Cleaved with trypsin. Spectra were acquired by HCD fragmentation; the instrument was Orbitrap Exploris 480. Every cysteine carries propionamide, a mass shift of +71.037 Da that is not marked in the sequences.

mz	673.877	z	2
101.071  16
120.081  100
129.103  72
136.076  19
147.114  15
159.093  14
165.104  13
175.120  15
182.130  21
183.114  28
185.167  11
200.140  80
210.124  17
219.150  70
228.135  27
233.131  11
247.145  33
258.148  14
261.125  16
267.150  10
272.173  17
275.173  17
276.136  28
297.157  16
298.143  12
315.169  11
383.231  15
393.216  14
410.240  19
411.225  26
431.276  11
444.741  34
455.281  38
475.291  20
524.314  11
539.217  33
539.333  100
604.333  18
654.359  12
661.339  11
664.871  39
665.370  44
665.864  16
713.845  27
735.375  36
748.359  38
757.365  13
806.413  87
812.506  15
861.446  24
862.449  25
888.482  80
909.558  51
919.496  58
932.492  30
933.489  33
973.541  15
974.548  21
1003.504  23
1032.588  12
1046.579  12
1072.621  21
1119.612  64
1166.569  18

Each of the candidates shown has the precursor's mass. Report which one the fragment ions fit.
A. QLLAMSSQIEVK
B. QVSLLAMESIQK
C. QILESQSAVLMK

B: QVSLLAMESIQK.

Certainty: 99%
Fragment annotation: y1 (147.114), y2 (275.173), y4 (475.291), y5 (604.333), y6 (735.375), y7 (806.413), y8 (919.496), y9 (1032.588), y10 (1119.612), b2 (228.135), b3 (315.169), y1-18 (129.103), y2-17 (258.148), b2-18 (210.124), b3-18 (297.157), b3-17 (298.143), b4-18 (410.240), b4-17 (411.225), b5-17 (524.314), a1 (101.071), a2 (200.140), prec-18^2 (664.871), prec-18^2 M+1 (665.370)